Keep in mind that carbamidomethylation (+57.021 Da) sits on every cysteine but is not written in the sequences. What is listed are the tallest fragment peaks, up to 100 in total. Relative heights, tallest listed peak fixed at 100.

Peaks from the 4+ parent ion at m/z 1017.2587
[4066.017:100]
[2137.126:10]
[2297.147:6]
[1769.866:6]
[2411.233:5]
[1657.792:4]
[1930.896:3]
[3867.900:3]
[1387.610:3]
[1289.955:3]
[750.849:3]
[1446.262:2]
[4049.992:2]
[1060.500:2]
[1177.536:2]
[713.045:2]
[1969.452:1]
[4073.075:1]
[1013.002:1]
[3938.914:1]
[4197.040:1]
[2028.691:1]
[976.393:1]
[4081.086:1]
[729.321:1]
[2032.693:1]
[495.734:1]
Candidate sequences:
1. KAPD[Dehydrated]AGGCLHADPDLGVLCPTGCQLQEALLQQERPIR (doubtful)
2. KAPDAGGCLHAD[Dehydrated]PDLGVLCPTGCQLQEALLQQERPIR (doubtful)
The peaks do not settle the modification site.
Annotated peaks for the first candidate:
y18: 2137.126
y18+++: 713.045
y19: 2297.147
y25++: 1446.262
y36++: 1969.452
b11: 1060.500
b14: 1387.610
b15++: 750.849
b18: 1769.866
precursor-NH3++++: 1013.002
precursor: 4066.017

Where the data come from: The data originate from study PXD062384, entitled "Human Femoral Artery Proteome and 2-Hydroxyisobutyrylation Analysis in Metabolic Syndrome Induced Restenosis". Organism(s): Homo sapiens. The proteins were cleaved with trypsin. MS used: timsTOF Pro. The software merged each recognised isotope cluster into one peak at charge 1.